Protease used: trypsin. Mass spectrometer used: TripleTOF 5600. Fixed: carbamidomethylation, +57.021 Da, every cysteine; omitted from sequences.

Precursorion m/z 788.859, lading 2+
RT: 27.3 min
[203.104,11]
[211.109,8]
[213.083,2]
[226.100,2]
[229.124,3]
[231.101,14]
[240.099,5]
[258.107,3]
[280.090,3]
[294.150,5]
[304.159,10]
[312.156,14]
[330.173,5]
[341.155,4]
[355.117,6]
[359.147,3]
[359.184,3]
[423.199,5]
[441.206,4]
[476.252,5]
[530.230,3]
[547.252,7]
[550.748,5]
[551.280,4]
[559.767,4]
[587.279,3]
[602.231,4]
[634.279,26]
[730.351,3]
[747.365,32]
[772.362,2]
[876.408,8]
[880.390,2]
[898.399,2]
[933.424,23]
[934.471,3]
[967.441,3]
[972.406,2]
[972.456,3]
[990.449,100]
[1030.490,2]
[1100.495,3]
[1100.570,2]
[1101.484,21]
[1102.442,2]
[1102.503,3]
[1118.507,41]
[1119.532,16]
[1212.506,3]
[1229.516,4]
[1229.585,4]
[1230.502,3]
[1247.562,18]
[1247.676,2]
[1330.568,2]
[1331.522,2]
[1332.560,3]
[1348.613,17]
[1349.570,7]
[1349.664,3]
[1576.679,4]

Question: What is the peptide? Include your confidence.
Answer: EVTEQGGELSNEER
Probability: 0.99

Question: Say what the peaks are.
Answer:
304.159	y2
547.252	y4
634.279	y5
747.365	y6
876.408	y7
933.424	y8
990.449	y9
1118.507	y10
559.767	y10²⁺
1247.562	y11
1348.613	y12
530.230	y4-NH3
730.351	y6-NH3
972.456	y9-H2O
1100.495	y10-H2O
1101.484	y10-NH3
550.748	y10-H2O²⁺
1229.516	y11-H2O
1230.502	y11-NH3
1330.568	y12-H2O
211.109	b2-H2O
312.156	b3-H2O
441.206	b4-H2O
240.099	internal-EQ-H2O
258.107	internal-EQ

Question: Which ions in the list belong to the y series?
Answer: y2, y4, y5, y6, y7, y8, y9, y10, y11 and y12.

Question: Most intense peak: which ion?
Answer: Identity of m/z 990.449: y9 - the last 9 residues (GGELSNEER), charge 1+.

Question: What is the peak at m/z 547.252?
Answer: At m/z 547.252 the ion is y4, which denotes the last 4 residues (NEER), charge 1+.

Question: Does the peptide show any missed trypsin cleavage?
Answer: The peptide contains none.